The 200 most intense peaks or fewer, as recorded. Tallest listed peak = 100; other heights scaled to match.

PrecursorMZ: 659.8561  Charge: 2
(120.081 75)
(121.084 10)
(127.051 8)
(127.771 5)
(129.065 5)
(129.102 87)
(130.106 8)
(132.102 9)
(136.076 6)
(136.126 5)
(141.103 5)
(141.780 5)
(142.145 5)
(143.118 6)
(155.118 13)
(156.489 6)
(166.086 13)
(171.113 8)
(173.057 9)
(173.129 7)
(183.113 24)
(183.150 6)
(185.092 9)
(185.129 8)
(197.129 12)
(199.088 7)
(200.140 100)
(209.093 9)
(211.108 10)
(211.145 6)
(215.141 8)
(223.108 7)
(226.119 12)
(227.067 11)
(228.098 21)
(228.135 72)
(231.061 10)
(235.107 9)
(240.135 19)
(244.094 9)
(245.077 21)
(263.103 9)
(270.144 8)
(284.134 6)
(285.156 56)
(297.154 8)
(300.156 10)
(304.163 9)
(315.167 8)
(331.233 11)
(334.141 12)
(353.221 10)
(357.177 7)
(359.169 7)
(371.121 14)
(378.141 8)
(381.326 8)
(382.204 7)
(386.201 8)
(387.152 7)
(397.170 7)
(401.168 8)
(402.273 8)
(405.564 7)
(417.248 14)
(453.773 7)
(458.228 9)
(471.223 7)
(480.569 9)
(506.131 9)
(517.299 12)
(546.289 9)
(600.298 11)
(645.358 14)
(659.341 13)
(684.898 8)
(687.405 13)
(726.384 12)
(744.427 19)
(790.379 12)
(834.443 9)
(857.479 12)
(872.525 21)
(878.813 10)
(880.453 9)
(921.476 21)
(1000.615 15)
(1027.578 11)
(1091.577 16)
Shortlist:
* NLGISM[+15.9949]GLDAKAL	secure
Modified residues: oxidation on M6; Chemical formula: C56H99N15O19S; Share of listed intensity explained: 33%; Protein match: Probable 3-hydroxyisobutyrate dehydrogenase, mitochondrial (B0250.5, Q9XTI0); Observed mass: 1317.698 Da; Specificity: one end was not made by the enzyme
Annotated peaks:
132.102: y1
331.233: y3
402.273: y4
517.299: y5
687.405: y7
834.443: y8
921.476: y9
1091.577: y11
546.289: y11 2+
228.135: b2
285.156: b3
185.129: y2-H2O
857.479: y9-CH4SO
1027.578: y11-CH4SO
211.108: b2-NH3
200.140: a2
300.156: int(LDA)
315.167: int(DAK)
357.177: int(GLDA)
386.201: int(DAKA)

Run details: Organism: Caenorhabditis elegans. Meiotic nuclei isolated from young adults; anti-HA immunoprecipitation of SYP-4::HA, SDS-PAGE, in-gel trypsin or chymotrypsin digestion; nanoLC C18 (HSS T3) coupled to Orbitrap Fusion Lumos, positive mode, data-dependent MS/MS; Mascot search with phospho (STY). Experimental condition: strain: syp-4::ha(ie29); gfp::cosa-1(meIs8); genotype: HA-tagged SYP-4, GFP-tagged COSA-1; material: meiotic nuclei from germline; time: young adult (48 hours after L1); medium: peptone-enriched nematode growth medium with E. coli OP50; treatment: bait: anti-HA antibody (SYP-4::HA); extract: anti-HA immunoprecipitation, in-gel digestion. Digestion enzyme: chymotrypsin.